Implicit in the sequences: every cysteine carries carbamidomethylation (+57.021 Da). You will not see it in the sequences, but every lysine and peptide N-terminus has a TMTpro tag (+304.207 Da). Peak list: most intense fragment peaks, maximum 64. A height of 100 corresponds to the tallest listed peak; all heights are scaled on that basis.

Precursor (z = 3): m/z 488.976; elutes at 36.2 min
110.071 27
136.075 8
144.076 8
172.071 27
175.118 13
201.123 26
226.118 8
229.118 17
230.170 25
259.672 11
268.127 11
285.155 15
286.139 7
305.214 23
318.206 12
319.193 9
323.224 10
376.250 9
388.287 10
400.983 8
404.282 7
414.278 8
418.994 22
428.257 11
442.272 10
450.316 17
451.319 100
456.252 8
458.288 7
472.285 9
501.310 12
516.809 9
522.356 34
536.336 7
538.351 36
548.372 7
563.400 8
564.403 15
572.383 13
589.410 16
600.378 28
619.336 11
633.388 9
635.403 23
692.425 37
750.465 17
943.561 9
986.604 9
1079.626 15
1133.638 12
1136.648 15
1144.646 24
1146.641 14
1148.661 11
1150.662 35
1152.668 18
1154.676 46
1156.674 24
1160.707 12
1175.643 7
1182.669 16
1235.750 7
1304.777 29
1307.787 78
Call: RGVPTQAK (confidence 0.90)
Modified residues: only the fixed ones | Chemical formula: C52[13C]14H115N15[15N]4O17 | Theoretical neutral mass: 1463.9069 Da | Backbone bonds with an ion: 3 of 7 | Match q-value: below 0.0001 | Protein match: Transforming growth factor beta-1-induced transcript 1 protein (Tgfb1i1, Q62219) | Residues: 218-225 | Order not shown by the fragments: R1-G2, V3-Q6
Interpreted peaks: {"b2^2": 259.67, "tag ion": 305.21, "y1": 451.32, "b6^2": 472.29, "b2-NH3": 501.31, "y2": 522.36, "a3": 589.41, "b3-NH3": 600.38, "y3-NH3": 633.39, "b6": 943.56}

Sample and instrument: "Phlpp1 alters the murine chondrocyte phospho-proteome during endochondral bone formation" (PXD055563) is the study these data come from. Sample organism: Mus musculus. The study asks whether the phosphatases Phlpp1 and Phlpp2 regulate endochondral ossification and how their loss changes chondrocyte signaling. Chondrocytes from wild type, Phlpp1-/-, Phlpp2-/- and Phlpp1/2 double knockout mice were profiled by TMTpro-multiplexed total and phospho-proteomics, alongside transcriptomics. Sample details: material: chondrocytes; extract: total protein (unenriched); fraction: 09. Digested with trypsin. Tandem mass spectra were obtained on Orbitrap Fusion Lumos.